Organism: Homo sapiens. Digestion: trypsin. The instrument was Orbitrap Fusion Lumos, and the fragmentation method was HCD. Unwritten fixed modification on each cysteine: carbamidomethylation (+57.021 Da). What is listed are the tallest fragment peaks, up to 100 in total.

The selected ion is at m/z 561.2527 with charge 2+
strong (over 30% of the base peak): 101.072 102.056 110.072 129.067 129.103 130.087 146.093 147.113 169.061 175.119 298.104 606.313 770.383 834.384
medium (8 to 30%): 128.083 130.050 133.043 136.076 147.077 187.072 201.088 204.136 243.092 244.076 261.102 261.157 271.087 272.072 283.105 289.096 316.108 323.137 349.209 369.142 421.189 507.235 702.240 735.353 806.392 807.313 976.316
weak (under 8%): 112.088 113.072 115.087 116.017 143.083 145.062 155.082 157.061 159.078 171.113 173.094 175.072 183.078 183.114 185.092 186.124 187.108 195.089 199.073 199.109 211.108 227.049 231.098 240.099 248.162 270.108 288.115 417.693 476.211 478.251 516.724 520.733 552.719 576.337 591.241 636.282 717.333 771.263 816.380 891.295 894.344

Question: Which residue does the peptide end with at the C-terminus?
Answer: Lysine (K)

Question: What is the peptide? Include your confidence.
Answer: EGEAEGAETTK (99%)

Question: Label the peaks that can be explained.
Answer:
147.113 → y1
248.162 → y2
349.209 → y3
478.251 → y4
606.313 → y6
735.353 → y7
806.392 → y8
187.072 → b2
129.103 → y1-H2O
130.087 → y1-NH3
169.061 → b2-H2O
298.104 → b3-H2O
369.142 → b4-H2O
102.056 → a1
159.078 → a2

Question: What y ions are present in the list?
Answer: y1, y2, y3, y4, y6, y7 and y8.

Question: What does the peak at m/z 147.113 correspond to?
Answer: It is y1 at m/z 147.113: the last residue (K), charge 1+.

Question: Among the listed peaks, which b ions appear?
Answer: b2.